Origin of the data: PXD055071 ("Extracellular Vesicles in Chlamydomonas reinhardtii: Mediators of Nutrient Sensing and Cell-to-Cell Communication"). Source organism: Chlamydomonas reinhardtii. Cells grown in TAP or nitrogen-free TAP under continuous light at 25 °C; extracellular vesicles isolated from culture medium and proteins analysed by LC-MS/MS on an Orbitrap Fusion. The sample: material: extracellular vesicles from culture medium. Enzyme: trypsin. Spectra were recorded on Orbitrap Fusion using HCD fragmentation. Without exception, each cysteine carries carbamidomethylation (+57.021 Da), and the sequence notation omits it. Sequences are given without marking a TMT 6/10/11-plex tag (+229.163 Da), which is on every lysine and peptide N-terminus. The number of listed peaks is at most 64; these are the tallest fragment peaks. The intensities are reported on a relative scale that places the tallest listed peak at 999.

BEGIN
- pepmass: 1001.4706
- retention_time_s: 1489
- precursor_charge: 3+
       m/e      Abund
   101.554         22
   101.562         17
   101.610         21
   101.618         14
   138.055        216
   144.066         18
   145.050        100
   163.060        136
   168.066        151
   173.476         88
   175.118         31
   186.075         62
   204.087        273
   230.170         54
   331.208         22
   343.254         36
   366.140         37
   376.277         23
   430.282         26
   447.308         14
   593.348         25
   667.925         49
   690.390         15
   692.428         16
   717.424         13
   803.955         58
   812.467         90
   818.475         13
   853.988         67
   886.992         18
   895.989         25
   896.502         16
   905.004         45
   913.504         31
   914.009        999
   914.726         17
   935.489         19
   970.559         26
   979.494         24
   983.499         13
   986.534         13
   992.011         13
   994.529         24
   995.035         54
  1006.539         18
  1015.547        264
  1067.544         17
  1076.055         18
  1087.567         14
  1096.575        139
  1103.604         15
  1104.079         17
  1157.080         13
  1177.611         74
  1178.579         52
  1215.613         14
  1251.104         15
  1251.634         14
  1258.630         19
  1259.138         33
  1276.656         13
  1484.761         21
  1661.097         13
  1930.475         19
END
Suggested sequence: LSYVN[Glycan:HexNAc2Hex6]TSSLVGVR
Probability: 90%
Modified residues: an N-glycan of composition HexNAc2Hex6 on N5 | Molecular formula: C121[13C]4H209N20[15N]O62 | Calculated mass: 3001.3952 Da | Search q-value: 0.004 | Neutral mass: 3001.390 Da | Order taken from the database: V4-N5, S7-V10, G11-V12
Fragment annotation:
914.009,Y1²⁺
204.087,oxonium HexNAc
1015.547,Y2²⁺
138.055,oxonium HexNAc fragment
168.066,oxonium HexNAc-2H2O
1096.575,Y3²⁺
812.467,Y0²⁺
186.075,oxonium HexNAc-H2O
230.170,cleaved tag
366.140,oxonium HexHexNAc
343.254,b(1)
1259.138,Y5²⁺ 13C
175.118,y(1)
430.282,b(2)
593.348,b(3)
331.208,y(3)
1258.630,Y5²⁺
144.066,oxonium HexNAc fragment
717.424,y(7)
818.475,y(8)